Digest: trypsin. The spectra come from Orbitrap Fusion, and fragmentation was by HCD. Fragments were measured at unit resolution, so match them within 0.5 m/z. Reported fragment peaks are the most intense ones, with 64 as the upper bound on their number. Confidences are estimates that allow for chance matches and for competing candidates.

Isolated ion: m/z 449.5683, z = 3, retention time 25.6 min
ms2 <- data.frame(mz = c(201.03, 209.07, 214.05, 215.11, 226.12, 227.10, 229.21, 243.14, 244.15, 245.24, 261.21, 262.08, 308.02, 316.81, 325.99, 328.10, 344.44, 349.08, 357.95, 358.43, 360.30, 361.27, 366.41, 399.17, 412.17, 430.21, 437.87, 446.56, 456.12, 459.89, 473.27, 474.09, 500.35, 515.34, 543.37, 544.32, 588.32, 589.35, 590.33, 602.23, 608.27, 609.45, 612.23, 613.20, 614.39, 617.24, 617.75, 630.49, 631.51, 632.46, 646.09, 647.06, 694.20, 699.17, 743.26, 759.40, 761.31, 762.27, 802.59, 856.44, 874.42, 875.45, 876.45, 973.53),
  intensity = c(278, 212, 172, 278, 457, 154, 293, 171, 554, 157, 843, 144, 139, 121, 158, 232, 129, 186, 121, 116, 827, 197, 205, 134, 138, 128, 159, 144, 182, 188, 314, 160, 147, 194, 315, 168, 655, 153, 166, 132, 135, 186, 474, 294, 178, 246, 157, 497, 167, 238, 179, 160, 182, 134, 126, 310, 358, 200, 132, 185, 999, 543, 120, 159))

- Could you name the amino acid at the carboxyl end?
  Lysine (K).

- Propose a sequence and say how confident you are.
  LERGSSEDLVNK [99%]

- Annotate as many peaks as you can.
  874.42 b(8)
261.21 y(2)
360.30 y(3)
588.32 y(5)
244.15 y(2)-NH3
875.45 b(8) 13C
630.49 b(6)
543.37 b(5)
473.27 y(4)
759.40 b(7)
361.27 y(3) 13C
515.34 a(5)
856.44 b(8)-H2O
243.14 b(2)
631.51 b(6) 13C
589.35 y(5) 13C
446.56 y(8)++

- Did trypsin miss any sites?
  Missed cleavages: 1; C-terminal to R3.